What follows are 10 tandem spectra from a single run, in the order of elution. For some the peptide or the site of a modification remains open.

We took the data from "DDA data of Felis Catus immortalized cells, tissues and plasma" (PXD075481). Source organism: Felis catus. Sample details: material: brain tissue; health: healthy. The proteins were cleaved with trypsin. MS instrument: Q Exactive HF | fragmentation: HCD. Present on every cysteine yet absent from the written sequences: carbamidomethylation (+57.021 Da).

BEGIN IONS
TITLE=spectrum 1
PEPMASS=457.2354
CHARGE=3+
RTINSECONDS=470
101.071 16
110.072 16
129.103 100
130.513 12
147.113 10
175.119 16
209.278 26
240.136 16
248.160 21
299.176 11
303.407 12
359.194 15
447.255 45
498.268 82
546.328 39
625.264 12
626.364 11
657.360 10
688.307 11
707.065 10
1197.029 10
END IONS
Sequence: no peptide assigned

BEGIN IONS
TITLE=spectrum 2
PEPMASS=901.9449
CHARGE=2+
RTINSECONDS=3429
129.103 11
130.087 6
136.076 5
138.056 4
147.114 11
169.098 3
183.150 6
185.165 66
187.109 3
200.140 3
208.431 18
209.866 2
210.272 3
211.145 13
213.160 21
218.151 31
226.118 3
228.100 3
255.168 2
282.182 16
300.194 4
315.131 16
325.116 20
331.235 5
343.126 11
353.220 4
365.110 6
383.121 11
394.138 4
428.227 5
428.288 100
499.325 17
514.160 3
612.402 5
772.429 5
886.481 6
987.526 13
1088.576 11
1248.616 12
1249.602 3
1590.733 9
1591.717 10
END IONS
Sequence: no reliable match

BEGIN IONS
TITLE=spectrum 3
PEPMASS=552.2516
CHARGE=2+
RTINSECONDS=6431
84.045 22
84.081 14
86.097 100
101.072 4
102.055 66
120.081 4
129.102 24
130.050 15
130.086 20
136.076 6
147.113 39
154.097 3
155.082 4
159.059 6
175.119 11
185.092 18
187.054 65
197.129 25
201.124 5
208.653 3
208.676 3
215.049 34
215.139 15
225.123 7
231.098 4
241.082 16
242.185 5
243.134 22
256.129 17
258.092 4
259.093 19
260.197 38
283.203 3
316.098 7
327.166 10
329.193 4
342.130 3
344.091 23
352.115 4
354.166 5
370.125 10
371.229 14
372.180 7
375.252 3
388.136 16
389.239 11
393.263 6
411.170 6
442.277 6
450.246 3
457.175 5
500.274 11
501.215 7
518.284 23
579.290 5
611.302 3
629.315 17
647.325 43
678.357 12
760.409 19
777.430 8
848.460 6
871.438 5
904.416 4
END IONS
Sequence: no peptide assigned

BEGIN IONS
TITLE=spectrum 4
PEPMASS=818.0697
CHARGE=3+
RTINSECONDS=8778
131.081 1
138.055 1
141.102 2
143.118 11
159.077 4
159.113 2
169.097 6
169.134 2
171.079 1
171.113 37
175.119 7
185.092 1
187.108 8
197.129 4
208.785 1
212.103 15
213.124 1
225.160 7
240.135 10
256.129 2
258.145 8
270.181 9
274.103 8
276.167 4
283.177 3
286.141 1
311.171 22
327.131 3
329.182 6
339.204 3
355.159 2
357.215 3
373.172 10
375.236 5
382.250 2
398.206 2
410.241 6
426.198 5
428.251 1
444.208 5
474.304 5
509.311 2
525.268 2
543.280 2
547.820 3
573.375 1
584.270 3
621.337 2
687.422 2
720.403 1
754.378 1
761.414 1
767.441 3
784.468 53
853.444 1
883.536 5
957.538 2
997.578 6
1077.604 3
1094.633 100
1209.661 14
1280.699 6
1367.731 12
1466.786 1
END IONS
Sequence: not identified
Part of the spectrum fits: VAVSADPNVPNVVVTR, 2+, precursor 818.96. Ions: b2 171.113, y1 175.119, b3 270.181, y2 276.167, b4 357.215, y3 375.236, b5 428.251, y4 474.304, b6 543.280, y5 573.375, b8 754.378, y7 784.468, b9 853.444, y8 883.536, y9 997.578, y10 1094.633, y11 1209.661, y12 1280.699, y13 1367.731, y14 1466.786

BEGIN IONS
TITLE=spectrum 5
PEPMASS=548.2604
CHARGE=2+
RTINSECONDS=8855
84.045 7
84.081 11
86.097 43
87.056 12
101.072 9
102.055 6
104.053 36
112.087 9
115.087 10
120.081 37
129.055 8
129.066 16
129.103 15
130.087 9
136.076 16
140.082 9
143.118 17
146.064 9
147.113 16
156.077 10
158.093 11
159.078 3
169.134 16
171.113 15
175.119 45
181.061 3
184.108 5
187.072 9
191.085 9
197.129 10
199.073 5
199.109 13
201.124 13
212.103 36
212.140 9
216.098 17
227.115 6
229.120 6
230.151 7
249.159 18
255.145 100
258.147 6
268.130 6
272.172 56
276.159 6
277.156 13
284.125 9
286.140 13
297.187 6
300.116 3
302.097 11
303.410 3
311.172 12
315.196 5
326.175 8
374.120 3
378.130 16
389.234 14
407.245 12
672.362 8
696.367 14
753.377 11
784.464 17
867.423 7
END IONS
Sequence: no confident match

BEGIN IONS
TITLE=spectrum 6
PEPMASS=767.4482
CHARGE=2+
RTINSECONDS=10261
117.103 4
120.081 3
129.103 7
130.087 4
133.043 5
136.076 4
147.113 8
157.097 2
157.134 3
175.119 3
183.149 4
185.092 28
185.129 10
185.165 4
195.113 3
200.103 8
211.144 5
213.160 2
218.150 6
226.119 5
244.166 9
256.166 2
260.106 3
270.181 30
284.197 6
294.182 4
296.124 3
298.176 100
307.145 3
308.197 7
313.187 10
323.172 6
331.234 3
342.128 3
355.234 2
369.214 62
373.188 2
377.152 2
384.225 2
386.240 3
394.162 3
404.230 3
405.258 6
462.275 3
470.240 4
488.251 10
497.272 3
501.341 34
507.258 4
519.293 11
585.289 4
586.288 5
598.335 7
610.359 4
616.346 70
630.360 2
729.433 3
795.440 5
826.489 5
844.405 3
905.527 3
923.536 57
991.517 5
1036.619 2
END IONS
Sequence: no reliable match

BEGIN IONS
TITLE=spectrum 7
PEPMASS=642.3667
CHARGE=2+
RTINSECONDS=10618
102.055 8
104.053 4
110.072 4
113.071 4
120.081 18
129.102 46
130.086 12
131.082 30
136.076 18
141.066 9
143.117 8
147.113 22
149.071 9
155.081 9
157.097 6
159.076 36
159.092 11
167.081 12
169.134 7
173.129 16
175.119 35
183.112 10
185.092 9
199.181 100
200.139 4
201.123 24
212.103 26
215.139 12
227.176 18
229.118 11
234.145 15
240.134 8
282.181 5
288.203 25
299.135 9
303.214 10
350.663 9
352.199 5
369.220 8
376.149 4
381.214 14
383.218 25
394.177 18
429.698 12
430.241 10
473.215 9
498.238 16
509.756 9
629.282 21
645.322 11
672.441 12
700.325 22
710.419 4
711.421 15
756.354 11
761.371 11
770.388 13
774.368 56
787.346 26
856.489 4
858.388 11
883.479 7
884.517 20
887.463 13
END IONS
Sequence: unknown

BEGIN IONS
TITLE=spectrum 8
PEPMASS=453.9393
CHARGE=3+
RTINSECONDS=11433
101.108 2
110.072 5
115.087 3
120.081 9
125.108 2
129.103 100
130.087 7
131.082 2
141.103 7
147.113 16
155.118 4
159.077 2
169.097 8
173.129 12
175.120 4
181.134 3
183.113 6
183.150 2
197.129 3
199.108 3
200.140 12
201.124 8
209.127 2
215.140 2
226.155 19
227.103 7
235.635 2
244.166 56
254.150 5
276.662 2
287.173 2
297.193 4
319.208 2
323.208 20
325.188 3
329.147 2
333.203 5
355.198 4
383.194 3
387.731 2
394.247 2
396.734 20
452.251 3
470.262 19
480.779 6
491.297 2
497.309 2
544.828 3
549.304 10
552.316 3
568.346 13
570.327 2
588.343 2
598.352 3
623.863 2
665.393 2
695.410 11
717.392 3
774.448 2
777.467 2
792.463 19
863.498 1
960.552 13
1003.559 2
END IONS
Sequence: unknown

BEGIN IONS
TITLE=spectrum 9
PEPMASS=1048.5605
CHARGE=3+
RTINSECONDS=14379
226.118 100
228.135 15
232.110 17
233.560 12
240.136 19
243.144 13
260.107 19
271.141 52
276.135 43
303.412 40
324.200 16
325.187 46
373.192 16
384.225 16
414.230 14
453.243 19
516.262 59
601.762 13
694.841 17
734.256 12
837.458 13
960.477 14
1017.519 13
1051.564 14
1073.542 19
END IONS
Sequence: not identified

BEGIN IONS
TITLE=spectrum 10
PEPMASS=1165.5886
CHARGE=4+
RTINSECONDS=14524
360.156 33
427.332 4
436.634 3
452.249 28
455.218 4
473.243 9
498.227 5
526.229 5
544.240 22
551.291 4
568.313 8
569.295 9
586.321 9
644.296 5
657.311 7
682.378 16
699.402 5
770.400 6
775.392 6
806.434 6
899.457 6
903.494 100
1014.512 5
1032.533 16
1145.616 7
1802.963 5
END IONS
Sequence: unidentified